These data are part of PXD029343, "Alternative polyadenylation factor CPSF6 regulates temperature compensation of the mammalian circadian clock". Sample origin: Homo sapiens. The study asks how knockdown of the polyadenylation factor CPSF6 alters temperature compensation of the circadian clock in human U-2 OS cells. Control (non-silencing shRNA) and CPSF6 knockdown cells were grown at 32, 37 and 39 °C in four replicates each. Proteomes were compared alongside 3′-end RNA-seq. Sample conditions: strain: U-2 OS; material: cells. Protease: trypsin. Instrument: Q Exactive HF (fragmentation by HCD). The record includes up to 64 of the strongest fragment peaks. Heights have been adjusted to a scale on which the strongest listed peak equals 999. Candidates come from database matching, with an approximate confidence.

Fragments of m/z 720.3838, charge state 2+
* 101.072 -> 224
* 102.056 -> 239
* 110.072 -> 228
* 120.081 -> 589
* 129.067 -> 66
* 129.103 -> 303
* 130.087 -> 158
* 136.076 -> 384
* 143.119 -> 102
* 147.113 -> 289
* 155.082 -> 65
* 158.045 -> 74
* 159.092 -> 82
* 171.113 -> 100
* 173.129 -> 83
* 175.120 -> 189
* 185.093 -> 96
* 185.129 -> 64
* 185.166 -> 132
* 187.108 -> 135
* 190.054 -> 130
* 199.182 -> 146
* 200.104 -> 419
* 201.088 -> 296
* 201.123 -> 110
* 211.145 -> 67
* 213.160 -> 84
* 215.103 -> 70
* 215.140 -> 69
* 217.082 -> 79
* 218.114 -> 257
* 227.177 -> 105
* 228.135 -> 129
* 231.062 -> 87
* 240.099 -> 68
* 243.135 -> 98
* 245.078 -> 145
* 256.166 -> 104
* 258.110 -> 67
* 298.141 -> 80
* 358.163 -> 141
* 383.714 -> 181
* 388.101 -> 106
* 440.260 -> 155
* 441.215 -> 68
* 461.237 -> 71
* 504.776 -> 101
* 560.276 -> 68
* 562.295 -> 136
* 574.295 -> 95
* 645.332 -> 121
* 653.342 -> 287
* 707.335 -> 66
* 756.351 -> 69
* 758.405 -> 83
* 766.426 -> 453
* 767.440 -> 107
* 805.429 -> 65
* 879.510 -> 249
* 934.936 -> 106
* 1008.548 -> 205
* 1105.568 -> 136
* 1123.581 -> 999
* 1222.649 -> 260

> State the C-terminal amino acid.
That is alanine (A).

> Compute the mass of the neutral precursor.
First m/z − 1.00728, then × 2: 1438.753 Da.

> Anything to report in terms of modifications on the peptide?
No modification to report.

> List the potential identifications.
1. RPEAAQLLEDVQA, 99%

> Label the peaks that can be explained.
  101.072 Imm-Q
  102.056 Imm-E
  200.104 y2-H2O
  201.088 y2-NH3
  218.114 y2
  298.141 int(PEA)
  358.163 int(LED)
  383.714 b7^2
  440.260 b8^2
  504.776 b9^2
  562.295 b10^2
  653.342 b6
  766.426 b7
  879.510 b8
  1008.548 b9
  1105.568 b10-H2O
  1123.581 b10
  1222.649 b11

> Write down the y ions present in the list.
y2.

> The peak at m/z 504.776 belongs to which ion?
That peak, m/z 504.776, is b9^2: the first 9 residues (RPEAAQLLE), charge 2+.

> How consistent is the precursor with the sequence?
m/z (calc) = 720.3781; error = +7.9 ppm.

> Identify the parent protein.
Cysteine--tRNA ligase, cytoplasmic (CARS1, P49589), residues 119 to 131.